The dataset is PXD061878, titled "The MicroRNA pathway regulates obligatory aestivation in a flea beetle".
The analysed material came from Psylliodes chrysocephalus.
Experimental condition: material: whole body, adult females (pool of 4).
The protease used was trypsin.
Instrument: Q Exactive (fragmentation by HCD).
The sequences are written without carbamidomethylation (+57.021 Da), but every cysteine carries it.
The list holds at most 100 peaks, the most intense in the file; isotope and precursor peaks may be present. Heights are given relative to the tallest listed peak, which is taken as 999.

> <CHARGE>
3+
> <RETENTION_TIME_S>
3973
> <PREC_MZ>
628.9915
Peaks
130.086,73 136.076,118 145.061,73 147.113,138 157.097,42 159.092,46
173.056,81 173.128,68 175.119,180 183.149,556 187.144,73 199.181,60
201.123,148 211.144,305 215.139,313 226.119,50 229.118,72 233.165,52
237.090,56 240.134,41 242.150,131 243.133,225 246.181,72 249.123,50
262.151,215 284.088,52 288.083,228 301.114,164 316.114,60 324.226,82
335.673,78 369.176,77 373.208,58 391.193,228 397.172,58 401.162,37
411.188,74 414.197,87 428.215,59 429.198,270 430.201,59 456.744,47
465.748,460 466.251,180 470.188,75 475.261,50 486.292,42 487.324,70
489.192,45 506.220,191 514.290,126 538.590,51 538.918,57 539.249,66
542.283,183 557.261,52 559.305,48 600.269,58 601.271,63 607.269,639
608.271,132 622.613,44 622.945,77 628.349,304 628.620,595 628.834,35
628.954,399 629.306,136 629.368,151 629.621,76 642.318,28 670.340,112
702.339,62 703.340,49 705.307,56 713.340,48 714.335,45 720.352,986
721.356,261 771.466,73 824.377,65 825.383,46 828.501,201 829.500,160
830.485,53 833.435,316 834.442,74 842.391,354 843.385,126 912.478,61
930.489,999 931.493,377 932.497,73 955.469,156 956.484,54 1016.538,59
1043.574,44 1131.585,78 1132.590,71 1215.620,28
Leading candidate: LEADIQGDIPILTDESR [99%]
Mods: none | Formula: C80H133N21O31 | Calculated mass: 1883.9476 Da | Matched intensity: 65% | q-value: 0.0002 | Residues the ladder does not order: L1-E2, A3-D4, G7-D8
Fragment annotation: 930.489 [y8] | 720.352 [y6] | 607.269 [y5] | 183.149 [internal-IP-28] | 465.748 [y8^2] | 931.493 [y8 13C] | 842.391 [b8] | 833.435 [y7] | 215.139 [a2] | 211.144 [internal-IP] | 429.198 [b4] | 721.356 [y6 13C] | 391.193 [y3] | 243.133 [b2] | 262.151 [y2] | 506.220 [y4] | 542.283 [b5] | 175.119 [y1] | 466.251 [y8^2 13C] | 301.114 [internal-QGD] | 955.469 [b9] | 201.123 [internal-DI-28] | 608.271 [y5 13C] | 242.150 [internal-IQ] | 514.290 [a5] | 670.340 [b6] | 414.197 [internal-DIQG] | 324.226 [internal-IPI] | 173.056 [internal-GD] | 411.188 [b4-18] | 834.442 [y7 13C] | 145.061 [internal-GD-28] | 932.497 [y8 13C2] | 229.118 [internal-DI] | 824.377 [b8-18] | 702.339 [y6-18] | 912.478 [y8-18] | 316.114 [internal-EAD] | 430.201 [b4 13C] | 428.215 [internal-ADIQ] | 703.340 [y6-18 13C] | 456.744 [y8-18^2] | 825.383 [b8-18 13C] | 489.192 [y4-17] | 1043.574 [y9] | 1215.620 [y11]